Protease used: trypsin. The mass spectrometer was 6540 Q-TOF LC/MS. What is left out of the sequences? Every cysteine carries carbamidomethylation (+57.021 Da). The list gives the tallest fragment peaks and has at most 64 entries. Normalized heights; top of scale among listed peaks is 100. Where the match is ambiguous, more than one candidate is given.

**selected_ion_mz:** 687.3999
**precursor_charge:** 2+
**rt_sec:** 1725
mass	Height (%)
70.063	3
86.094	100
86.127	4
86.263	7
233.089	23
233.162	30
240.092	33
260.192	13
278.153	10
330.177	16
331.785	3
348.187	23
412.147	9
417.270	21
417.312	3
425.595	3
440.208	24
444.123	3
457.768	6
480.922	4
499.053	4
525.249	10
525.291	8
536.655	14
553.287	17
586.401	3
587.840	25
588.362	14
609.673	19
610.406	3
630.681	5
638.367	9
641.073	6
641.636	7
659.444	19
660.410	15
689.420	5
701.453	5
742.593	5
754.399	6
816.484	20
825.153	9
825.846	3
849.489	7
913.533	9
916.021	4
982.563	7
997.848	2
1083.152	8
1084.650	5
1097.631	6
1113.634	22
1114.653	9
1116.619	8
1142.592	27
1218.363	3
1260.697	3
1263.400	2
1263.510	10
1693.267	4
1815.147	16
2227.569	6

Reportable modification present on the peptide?
No modifications to list.

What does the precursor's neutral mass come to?
Evaluating 2 × (m/z − 1.00728) gives 1372.785 Da.

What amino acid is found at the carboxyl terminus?
Lysine, K.

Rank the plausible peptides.
IFSLPDLNLITK
ID confidence: 0.98

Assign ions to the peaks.
immonium P (70.063) | immonium L/I (86.094) | a2 (233.162) | b3-H2O (330.177) | b3 (348.187) | internal PDLN (440.208) | internal PDLNL (553.287) | y5 (588.362) | y6 (701.453) | y7 (816.484) | y8 (913.533) | y10 (1113.634) | y10 isotope (1114.653) | y11 (1260.697)